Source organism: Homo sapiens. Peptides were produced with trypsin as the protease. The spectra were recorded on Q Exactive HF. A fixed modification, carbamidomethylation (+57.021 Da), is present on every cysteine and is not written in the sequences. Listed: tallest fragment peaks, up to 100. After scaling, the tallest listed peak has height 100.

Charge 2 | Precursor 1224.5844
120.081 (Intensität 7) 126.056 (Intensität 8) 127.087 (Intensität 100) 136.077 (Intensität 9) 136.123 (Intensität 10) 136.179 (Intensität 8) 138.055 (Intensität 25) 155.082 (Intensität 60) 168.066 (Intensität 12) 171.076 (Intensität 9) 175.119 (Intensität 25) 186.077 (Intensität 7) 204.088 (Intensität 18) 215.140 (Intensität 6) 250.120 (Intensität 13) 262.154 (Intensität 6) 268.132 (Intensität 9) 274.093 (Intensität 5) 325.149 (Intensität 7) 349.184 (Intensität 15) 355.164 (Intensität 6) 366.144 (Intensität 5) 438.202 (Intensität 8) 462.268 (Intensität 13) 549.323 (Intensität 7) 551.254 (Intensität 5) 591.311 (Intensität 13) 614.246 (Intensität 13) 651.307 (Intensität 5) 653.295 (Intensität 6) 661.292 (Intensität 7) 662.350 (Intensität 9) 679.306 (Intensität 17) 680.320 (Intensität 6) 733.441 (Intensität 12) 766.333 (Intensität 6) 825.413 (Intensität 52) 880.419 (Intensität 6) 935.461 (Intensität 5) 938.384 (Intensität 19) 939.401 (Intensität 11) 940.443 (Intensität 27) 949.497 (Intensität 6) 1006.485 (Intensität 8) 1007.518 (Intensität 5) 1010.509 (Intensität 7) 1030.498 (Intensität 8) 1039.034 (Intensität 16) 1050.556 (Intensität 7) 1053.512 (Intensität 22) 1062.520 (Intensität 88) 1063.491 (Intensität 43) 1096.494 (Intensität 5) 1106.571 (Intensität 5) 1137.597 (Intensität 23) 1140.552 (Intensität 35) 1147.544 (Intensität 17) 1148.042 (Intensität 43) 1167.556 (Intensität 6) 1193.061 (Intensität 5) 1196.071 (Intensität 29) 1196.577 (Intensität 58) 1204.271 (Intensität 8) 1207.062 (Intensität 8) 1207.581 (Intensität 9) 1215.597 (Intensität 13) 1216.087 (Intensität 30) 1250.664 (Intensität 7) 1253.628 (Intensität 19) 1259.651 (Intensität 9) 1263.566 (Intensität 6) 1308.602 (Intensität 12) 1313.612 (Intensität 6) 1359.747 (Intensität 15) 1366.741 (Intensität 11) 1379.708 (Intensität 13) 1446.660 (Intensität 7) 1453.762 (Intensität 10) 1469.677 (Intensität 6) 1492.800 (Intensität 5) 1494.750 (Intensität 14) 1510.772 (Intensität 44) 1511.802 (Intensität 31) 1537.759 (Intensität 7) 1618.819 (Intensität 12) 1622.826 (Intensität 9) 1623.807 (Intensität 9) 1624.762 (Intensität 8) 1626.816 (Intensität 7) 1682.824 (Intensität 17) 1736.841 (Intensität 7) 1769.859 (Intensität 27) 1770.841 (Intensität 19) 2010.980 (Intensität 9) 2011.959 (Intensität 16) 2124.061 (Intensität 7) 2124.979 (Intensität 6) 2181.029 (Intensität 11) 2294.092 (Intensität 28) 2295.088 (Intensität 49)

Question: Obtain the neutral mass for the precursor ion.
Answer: 2447.154 Da = 2 × (m/z − 1.00728).

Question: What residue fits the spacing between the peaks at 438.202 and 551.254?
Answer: The spacing comes out at 113.052. That corresponds to proline (P) with oxidation, residue mass 113.048.

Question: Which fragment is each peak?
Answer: 127.087 -> a2, 136.077 -> immonium Y, 155.082 -> b2, 171.076 -> int P(ox)G, 175.119 -> y1, 250.120 -> b3-H2O, 262.154 -> y2, 268.132 -> b3, 325.149 -> b4, 349.184 -> y3, 355.164 -> int P(ox)P(ox)GA, 438.202 -> b5, 462.268 -> y4, 551.254 -> b6, 591.311 -> y5, 651.307 -> a8, 661.292 -> b8-H2O, 662.350 -> y6, 679.306 -> b8, 766.333 -> b9, 825.413 -> y7, 938.384 -> b11, 940.443 -> y8, 1053.512 -> y9, 1062.520 -> y21²⁺, 1140.552 -> y10, 1147.544 -> y23²⁺, 1148.042 -> y23²⁺ iso1, 1196.071 -> y24²⁺, 1196.577 -> y24²⁺ iso1, 1215.597 -> precursor-H2O²⁺, 1216.087 -> precursor-NH3²⁺, 1253.628 -> y11, 1308.602 -> b15, 1366.741 -> y12, 1453.762 -> y13, 1510.772 -> y14, 1682.824 -> y16, 1769.859 -> y17, 2010.980 -> y20, 2181.029 -> y22, 2294.092 -> y23, 2295.088 -> y23 iso1

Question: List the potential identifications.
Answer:
- GPP(ox)GP(ox)P(ox)GASGDGSLLSLDYAELSSR - 90%

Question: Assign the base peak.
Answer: For m/z 127.087, the assignment is a2: the first 2 residues (GP), charge 1+, minus CO.

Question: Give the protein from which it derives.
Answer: Collagen alpha-1(XVII) chain (COL17A1, Q9UMD9), residues 1109 to 1133.